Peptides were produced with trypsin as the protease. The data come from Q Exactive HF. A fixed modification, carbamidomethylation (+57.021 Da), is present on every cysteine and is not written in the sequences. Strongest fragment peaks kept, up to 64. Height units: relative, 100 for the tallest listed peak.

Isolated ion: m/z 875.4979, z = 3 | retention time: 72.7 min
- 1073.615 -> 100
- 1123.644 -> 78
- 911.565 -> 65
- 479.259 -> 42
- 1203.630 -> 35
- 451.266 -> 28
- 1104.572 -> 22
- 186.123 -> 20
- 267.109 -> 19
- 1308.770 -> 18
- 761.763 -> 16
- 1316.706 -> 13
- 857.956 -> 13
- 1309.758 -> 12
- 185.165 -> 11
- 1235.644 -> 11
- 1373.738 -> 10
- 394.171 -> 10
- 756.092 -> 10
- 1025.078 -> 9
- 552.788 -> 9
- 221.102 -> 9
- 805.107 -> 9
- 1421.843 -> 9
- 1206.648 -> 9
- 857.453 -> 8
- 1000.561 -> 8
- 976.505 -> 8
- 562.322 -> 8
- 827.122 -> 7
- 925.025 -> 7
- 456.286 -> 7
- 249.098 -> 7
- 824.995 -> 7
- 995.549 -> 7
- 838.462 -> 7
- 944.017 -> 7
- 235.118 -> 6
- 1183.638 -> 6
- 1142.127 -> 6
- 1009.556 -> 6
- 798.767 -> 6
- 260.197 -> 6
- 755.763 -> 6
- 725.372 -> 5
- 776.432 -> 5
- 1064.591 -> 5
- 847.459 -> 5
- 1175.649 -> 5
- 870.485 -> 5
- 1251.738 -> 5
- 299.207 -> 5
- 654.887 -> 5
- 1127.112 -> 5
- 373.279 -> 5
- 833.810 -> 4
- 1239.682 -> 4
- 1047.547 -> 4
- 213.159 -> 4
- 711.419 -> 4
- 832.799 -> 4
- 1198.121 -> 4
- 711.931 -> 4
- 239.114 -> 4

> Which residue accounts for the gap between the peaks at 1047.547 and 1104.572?
That is a gap of 57.025, so it matches glycine (G) (residue mass 57.021).

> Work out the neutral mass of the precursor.
2623.472 Da, found by subtracting 1.00728 from the m/z and multiplying the difference by 3.

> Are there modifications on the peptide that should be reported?
The answer is no.

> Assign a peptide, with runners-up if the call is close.
LVEHPSIAEAGVIGKPDPVRGEIIK (confidence 99%)

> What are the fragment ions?
1073.615: y21++, 1123.644: y10, 911.565: y8, 479.259: b4, 1203.630: b12, 451.266: a4, 1104.572: b11, 186.123: int. GK, 267.109: int. EH, 1308.770: y12, 761.763: y22+++, 1316.706: b13, 857.956: b17++ iso1, 185.165: a2, 1373.738: b14, 1025.078: y20++, 552.788: b11++, 1421.843: y13, 1206.648: y23++, 857.453: b17++, 976.505: b9, 562.322: y10++, 925.025: y18++, 456.286: y8++, 249.098: int. EH-H2O, 824.995: y16++, 235.118: int. HP, 1142.127: y22++, 1009.556: y9-NH3, 260.197: y2, 776.432: b7, 1064.591: y21-H2O++, 847.459: b8, 1251.738: y11, 299.207: int. IGK, 654.887: y12++, 373.279: y3, 1239.682: b24++, 1047.547: b10, 213.159: b2, 711.419: y13++, 239.114: int. EH-CO